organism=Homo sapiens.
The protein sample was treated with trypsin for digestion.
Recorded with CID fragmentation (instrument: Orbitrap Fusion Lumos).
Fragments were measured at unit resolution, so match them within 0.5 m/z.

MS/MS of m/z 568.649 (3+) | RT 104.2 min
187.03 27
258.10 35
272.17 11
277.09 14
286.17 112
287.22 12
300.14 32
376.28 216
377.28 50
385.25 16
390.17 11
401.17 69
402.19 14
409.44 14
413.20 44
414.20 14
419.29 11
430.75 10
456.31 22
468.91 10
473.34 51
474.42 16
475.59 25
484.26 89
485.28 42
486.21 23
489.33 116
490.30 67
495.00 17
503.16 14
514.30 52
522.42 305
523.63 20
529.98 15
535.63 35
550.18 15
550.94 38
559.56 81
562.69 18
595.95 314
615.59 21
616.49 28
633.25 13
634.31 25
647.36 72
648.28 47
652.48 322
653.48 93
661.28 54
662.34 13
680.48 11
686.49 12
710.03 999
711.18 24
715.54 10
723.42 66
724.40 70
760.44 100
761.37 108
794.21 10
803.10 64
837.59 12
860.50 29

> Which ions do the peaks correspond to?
{"522.42": "y7²⁺", "595.95": "y8²⁺ +F", "652.48": "y9²⁺ +L", "710.03": "y10²⁺ +D", "803.10": "y11²⁺ +W", "286.17": "b2 +VW", "401.17": "b3 +D", "514.30": "b4 +L", "661.28": "b5 +F", "402.19": "b3+i", "662.34": "b5+i"}

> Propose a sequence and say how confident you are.
VWDLFPEADK[TMT6plex]VR
Est. probability: 99%

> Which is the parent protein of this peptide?
Eukaryotic translation initiation factor 3 subunit C-like protein (EIF3CL, B5ME19), residues 766 to 777; the same sequence is also encoded elsewhere (other genes: 1).

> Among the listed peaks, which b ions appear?
b2, b3, b4 and b5.

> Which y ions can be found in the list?
y7, y8, y9, y10 and y11.